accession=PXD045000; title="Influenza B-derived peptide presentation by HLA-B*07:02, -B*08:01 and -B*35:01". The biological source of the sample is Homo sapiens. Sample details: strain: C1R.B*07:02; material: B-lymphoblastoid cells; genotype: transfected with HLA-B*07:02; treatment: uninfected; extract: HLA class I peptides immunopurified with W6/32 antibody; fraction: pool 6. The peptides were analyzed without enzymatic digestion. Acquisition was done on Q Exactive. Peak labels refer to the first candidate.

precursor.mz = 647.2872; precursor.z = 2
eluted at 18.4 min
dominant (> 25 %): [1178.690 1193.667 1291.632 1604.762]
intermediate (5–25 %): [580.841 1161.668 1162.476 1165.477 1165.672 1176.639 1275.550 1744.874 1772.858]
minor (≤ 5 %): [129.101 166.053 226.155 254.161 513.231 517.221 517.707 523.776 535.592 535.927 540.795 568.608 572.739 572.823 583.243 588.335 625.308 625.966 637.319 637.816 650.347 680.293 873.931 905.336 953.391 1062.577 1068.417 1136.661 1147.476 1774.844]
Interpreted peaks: y10 1165.48, b10 1162.48, b9++ 517.22, y10++ 583.24, y9 1068.42, b6 680.29, b2 226.16, b10-H2O++ 572.74, y8 953.39, y4 513.23, y10-H2O 1147.48
Sequence: KPDDSHTHDEL
ID confidence: fairly high, 90%
Chemical formula: C53H80N16O22; Theoretical neutral mass: 1292.5633 Da; Precursor error: -2.7 ppm; Bond coverage: 7 of 10; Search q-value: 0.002; Protein's organism: Homo sapiens; Observed mass: 1292.560 Da